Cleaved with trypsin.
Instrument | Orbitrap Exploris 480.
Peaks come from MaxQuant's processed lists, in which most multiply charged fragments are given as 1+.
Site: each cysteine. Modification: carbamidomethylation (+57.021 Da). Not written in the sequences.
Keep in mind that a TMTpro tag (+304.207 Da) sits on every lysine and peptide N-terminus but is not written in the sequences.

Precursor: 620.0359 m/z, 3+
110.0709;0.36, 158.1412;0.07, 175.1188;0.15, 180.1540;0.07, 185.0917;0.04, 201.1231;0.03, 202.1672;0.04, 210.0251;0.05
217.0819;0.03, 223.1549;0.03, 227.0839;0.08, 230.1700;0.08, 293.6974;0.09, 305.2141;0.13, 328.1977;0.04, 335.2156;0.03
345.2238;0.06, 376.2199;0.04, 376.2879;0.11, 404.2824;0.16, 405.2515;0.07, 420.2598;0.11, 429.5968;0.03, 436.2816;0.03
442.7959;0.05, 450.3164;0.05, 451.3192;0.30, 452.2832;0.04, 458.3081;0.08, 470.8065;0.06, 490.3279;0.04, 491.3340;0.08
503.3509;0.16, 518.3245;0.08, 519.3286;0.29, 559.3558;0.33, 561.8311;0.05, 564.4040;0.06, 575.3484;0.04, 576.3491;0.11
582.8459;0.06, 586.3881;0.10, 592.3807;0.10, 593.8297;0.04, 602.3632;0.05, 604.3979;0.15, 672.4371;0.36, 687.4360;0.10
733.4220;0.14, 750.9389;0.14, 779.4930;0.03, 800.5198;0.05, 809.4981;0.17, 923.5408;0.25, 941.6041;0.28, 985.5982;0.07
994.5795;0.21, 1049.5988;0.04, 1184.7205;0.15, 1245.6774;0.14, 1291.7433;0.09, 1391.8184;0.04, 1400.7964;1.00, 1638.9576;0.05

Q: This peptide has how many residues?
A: 14 residues long.

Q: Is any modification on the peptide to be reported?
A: Yes, modified as follows: oxidation on M4.

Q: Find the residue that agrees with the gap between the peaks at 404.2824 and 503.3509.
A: A gap of 99.0685 fits valine (V), residue mass 99.0684.

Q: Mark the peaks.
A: 1400.7964 is b10, 110.0709 is Imm-H, 672.4371 is y6, 559.3558 is y5, 923.5408 is y8, 994.5795 is y9, 809.4981 is y7, 503.3509 is b2, 404.2824 is b1, 604.3979 is b3, 175.1188 is y1, 733.4220 is b4-H2O, 305.2141 is cleaved tag, 376.2879 is a1, 586.3881 is b3-H2O, 687.4360 is b4-CH4SO, 1291.7433 is y12-CH4SO, 458.3081 is y4, 405.2515 is y7(2+), 985.5982 is b7-CH4SO, 345.2238 is y3, 800.5198 is b5-CH4SO, 328.1977 is y3-NH3, 593.8297 is b8(2+), 1049.5988 is b7, 201.1231 is VT internal

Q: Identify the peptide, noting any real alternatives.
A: VVTM(ox)LANHLTLGLR
Posterior probability: 0.99

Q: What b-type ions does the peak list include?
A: b1, b2, b3, b7, b8 and b10.

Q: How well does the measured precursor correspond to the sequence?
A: From the calculated m/z, 620.0350, an error of +1.5 ppm follows.

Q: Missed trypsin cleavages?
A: No missed sites.

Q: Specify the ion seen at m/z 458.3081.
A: The peak at m/z 458.3081 is the ion y4, which here means the last 4 residues (LGLR), charge 1+.